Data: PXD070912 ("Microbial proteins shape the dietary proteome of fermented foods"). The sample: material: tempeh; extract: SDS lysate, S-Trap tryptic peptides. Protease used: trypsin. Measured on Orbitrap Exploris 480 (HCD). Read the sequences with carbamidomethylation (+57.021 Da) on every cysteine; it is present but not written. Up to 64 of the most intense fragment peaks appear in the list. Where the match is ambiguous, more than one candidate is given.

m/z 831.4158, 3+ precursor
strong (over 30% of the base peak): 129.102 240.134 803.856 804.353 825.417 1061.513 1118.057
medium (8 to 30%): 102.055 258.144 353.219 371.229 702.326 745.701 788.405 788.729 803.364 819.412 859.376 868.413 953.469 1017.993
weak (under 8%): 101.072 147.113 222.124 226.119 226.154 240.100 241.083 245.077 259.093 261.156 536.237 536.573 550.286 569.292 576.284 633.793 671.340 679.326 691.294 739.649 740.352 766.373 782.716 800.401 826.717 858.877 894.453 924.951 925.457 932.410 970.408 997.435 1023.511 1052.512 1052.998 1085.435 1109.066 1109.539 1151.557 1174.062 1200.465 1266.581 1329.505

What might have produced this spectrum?
EKLSEGLGFKHDQESKESTTNK
Conf.: 99%
Not ruled out: -

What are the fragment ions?
m/z 101.072: immonium Q
m/z 102.055: a1
m/z 129.102: y1-H2O
m/z 147.113: y1
m/z 240.134: b2-H2O
m/z 258.144: b2
m/z 261.156: y2
m/z 353.219: b3-H2O
m/z 371.229: b3
m/z 550.286: y5
m/z 569.292: b5-H2O
m/z 576.284: y10++
m/z 633.793: y11++
m/z 671.340: b12++
m/z 679.326: y6
m/z 702.326: y12++
m/z 745.701: y20+++
m/z 766.373: y13++
m/z 788.405: y21+++
m/z 825.417: precursor-H2O+++
m/z 868.413: y15++
m/z 894.453: y8
m/z 924.951: y16++
m/z 925.457: y16++ iso1
m/z 953.469: y17++
m/z 1017.993: y18++
m/z 1052.512: y19-H2O++
m/z 1052.998: y19-NH3++
m/z 1061.513: y19++
m/z 1109.539: y20-NH3++
m/z 1118.057: y20++
m/z 1151.557: y10
m/z 1266.581: y11